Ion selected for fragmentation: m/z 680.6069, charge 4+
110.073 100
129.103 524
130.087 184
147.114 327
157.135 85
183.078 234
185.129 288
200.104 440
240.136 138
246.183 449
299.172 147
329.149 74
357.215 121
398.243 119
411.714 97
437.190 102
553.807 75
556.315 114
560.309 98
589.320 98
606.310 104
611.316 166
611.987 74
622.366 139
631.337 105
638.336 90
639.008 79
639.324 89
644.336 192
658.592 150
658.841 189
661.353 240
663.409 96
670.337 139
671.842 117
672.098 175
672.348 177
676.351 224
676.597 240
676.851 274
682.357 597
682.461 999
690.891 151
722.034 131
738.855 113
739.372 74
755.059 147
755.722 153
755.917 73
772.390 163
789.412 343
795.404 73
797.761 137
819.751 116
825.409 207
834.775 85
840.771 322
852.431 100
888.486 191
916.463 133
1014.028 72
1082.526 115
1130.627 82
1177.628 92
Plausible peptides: {"AQEKVHEMEKEHLNKVQTANEVK": "99%"}
Modifications: none
Calculated mass: 2718.3759 Da
Share of listed intensity explained: 54%
Cleavages seen: 16 of 22
Protein: Kinesin-1 heavy chain (KIF5B, P33176)
Organism: Homo sapiens
Measured neutral mass: 2718.398 Da
Residues whose order the peaks leave open: A1-Q2, M8-E11, A19-E21
Marked peaks: 147.114 is y1 +K, 246.183 is y2 +V, 560.309 is y5 +ANE, 661.353 is y6 +T, 789.412 is y7 +Q, 888.486 is y8 +V, 1130.627 is y10 +NK, 622.366 is y11++ +L, 690.891 is y12++ +H, 1014.028 is y17++, 676.351 is y17+++, 722.034 is y18+++ +H, 755.059 is y19+++ +V, 797.761 is y20+++ +K, 840.771 is y21+++ +E, 200.104 is b2 +AQ, 329.149 is b3 +E, 556.315 is b5 +KV, 411.714 is b7++ +HE, 670.337 is b11++, 738.855 is b12++ +H, 795.404 is b13++ +L, 852.431 is b14++ +N, 916.463 is b15++ +K, 611.316 is b15+++, 644.336 is b16+++ +V, 825.409 is b21+++, 129.103 is y1-H2O, 130.087 is y1-NH3, 357.215 is y3-H2O, 772.390 is y7-NH3, 183.078 is b2-NH3, 110.073 is imm. H

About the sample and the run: Sampled organism(s): Homo sapiens. Recorded for this sample: extract: whole proteome; method: triplex SILAC (light/medium/heavy), basic reversed-phase fractionation, Q Exactive; silac mix: light DMSO, medium lenalidomide 1 uM, heavy lenalidomide 10 uM; fraction: 17. Proteolytic enzyme: trypsin. Fragmentation mode: HCD.